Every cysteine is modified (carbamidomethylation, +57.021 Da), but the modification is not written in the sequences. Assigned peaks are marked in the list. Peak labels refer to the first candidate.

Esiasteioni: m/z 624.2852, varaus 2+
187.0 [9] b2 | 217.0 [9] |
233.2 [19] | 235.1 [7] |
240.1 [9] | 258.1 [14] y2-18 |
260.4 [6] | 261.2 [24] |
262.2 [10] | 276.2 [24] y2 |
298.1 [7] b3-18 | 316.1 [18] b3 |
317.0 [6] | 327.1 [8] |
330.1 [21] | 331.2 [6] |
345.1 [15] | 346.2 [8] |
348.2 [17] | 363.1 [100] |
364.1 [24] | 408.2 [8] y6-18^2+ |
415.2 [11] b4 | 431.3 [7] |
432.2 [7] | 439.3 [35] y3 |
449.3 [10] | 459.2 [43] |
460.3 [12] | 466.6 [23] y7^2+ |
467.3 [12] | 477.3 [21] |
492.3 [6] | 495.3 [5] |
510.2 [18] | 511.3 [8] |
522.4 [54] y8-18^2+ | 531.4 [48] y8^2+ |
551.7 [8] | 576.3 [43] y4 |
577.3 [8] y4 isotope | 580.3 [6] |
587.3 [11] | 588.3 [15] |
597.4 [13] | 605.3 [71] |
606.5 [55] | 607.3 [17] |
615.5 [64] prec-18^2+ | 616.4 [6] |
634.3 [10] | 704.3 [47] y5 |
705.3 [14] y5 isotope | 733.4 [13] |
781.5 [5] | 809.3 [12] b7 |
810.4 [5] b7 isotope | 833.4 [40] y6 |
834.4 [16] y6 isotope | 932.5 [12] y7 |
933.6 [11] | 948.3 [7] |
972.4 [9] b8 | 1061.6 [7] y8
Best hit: GEEVEQHYTR
ID confidence: very strong
Mods: none
Chemical formula: C52H78N16O20
Monoisotopic mass: 1246.5578 Da
Error: -1.6 ppm
Matched intensity: 44%
Cleavages seen: 7 of 9
Taxon: Trypanosoma brucei
Observed mass: 1246.556 Da

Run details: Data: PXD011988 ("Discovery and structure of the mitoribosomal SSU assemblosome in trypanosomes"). Sample species: Trypanosoma brucei brucei TREU927. The sample: strain: TREU927; material: affinity-purified mitoribosomal small subunit assembly intermediate. The proteins had been digested by trypsin. Mass spectrometer: LTQ Orbitrap Elite. The fragment scans are low resolution (about ±0.5 m/z).